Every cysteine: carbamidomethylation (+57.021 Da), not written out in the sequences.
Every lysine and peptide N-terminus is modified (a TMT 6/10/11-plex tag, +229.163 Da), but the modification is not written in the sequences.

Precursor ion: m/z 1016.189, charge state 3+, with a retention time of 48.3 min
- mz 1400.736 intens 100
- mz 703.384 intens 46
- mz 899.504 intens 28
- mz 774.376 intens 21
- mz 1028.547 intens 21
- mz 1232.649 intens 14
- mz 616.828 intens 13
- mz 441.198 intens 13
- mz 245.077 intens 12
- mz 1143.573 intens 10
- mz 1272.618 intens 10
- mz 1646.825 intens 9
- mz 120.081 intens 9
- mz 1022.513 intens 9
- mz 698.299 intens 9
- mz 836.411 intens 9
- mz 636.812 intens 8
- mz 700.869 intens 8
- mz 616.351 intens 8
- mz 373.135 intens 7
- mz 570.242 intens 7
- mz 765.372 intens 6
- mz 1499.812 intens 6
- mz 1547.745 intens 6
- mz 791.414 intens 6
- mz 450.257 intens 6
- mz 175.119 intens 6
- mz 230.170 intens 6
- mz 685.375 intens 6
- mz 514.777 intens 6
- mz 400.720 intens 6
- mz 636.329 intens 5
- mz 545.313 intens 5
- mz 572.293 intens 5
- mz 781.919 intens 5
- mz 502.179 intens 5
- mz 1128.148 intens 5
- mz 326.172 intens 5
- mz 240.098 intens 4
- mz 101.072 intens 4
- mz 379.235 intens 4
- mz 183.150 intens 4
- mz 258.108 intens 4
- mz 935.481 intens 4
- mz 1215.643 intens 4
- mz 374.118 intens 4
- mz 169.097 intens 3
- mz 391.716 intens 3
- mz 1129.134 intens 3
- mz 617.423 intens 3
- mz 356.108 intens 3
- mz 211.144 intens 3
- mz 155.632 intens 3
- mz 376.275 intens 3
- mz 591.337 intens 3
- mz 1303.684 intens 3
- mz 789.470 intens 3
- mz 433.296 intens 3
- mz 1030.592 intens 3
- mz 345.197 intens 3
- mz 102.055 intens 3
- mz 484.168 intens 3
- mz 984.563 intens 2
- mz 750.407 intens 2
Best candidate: LSDASPVEDEQFVPAPLSVAETSSSVR
Certainty: very strong
Modified residues: only the fixed ones
Chemical formula: C129[13C]4H213N32[15N]O48
Calculated mass: 3045.5345 Da
Backbone bonds with an ion: 17 of 26
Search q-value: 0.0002
Observed mass: 3045.545 Da
Peaks accounted for: 175.12 [y1], 636.33 [y6], 765.37 [y7], 836.41 [y8], 935.48 [y9], 1022.51 [y10], 1232.65 [y12], 616.83 [y12(2+)], 1303.68 [y13], 1400.74 [y14], 700.87 [y14(2+)], 1499.81 [y15], 750.41 [y15(2+)], 545.31 [b3], 616.35 [b4], 703.38 [b5], 899.50 [b7], 1028.55 [b8], 1143.57 [b9], 1272.62 [b10], 1547.75 [b12], 1646.83 [b13], 685.38 [b5-H2O], 169.10 [PA internal], 183.15 [PL-CO internal], 211.14 [PL internal], 240.10 [EQ-H2O internal], 245.08 [ED internal], 258.11 [EQ internal], 326.17 [PVE internal], 356.11 [EDE-H2O internal], 373.14 [DEQ internal], 374.12 [EDE internal], 379.24 [PAPL internal], 441.20 [PVED internal], 502.18 [EDEQ internal], 570.24 [PVEDE internal], 698.30 [PVEDEQ internal], 101.07 [Imm-Q], 102.06 [Imm-E], 120.08 [Imm-F], 230.17 [tag ion]

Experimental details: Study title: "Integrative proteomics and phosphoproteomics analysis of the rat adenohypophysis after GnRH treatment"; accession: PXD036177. Organism(s): Rattus norvegicus. Conditions of this sample: material: adenohypophysis; multiplexed conditions: negative control and GnRH (gonadorelin) treated. Proteins were proteolysed with trypsin. Fragmentation: HCD; instrument: Q Exactive HF.